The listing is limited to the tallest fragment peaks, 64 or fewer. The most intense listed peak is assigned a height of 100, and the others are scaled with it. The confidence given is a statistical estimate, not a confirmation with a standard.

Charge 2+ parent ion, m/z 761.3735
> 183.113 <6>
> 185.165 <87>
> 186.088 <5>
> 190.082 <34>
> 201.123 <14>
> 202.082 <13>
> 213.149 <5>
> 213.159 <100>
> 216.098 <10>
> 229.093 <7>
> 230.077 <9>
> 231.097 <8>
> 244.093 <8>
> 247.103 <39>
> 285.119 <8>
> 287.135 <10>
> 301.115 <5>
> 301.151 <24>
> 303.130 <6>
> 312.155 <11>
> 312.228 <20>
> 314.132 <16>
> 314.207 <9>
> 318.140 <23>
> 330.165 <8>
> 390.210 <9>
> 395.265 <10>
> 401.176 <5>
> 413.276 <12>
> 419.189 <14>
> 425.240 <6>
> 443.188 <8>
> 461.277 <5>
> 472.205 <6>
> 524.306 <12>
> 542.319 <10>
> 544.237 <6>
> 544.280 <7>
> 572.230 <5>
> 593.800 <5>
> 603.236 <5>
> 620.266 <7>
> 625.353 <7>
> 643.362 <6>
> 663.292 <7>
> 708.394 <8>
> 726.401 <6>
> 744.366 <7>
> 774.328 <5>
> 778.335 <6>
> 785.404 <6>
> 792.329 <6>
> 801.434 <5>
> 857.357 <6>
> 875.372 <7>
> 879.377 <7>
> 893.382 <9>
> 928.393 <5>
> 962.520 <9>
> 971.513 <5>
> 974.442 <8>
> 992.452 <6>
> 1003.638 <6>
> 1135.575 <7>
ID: VIVTETTGTSNTAGGN (secure, 99%)
Molecular formula: C61H104N18O27
Monoisotopic mass: 1520.7318 Da
Share of listed intensity explained: 71%
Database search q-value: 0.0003
Neutral mass: 1520.732 Da
Residues whose order the peaks leave open: V1-I2, S10-N11, G15-N16
Matched peaks:
> 183.113 <6> <internal VT-H2O>
> 185.165 <87> <a2+>
> 186.088 <5> <internal AGG>
> 190.082 <34> <y2+>
> 201.123 <14> <internal VT>
> 202.082 <13> <internal SN>
> 213.149 <5> <unknown>
> 213.159 <100> <b2+>
> 216.098 <10> <internal NT>
> 229.093 <7> <y3-H2O+>
> 230.077 <9> <y3-NH3+>
> 231.097 <8> <internal TE>
> 244.093 <8> <unknown>
> 247.103 <39> <y3+>
> 285.119 <8> <internal TSN-H2O>
> 287.135 <10> <internal NTA>
> 301.115 <5> <y4-NH3+>
> 301.151 <24> <unknown>
> 303.130 <6> <internal TSN>
> 312.155 <11> <internal VTE-H2O>
> 312.228 <20> <b3+>
> 314.132 <16> <unknown>
> 314.207 <9> <internal IVT>
> 318.140 <23> <y4+>
> 330.165 <8> <internal VTE>
> 390.210 <9> <unknown>
> 395.265 <10> <b4-H2O+>
> 401.176 <5> <y5-H2O+>
> 413.276 <12> <b4+>
> 419.189 <14> <y5+>
> 425.240 <6> <unknown>
> 443.188 <8> <unknown>
> 461.277 <5> <unknown>
> 472.205 <6> <unknown>
> 524.306 <12> <b5-H2O+>
> 542.319 <10> <b5+>
> 544.237 <6> <unknown>
> 544.280 <7> <unknown>
> 572.230 <5> <unknown>
> 593.800 <5> <unknown>
> 603.236 <5> <y7-NH3+>
> 620.266 <7> <y7+>
> 625.353 <7> <b6-H2O+>
> 643.362 <6> <b6+>
> 663.292 <7> <unknown>
> 708.394 <8> <unknown>
> 726.401 <6> <b7-H2O+>
> 744.366 <7> <unknown>
> 774.328 <5> <unknown>
> 778.335 <6> <y9+>
> 785.404 <6> <unknown>
> 792.329 <6> <unknown>
> 801.434 <5> <b8+>
> 857.357 <6> <unknown>
> 875.372 <7> <unknown>
> 879.377 <7> <y10+>
> 893.382 <9> <unknown>
> 928.393 <5> <unknown>
> 962.520 <9> <unknown>
> 971.513 <5> <unknown>
> 974.442 <8> <unknown>
> 992.452 <6> <unknown>
> 1003.638 <6> <unknown>
> 1135.575 <7> <unknown>

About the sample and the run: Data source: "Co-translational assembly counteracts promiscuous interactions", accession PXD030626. Origin (species): Saccharomyces cerevisiae. Sample details: material: affinity pull-down eluate. Proteolysis: trypsin. Note that the instrument was Orbitrap Fusion Lumos. Note that fragments of known charge are reported as if singly charged.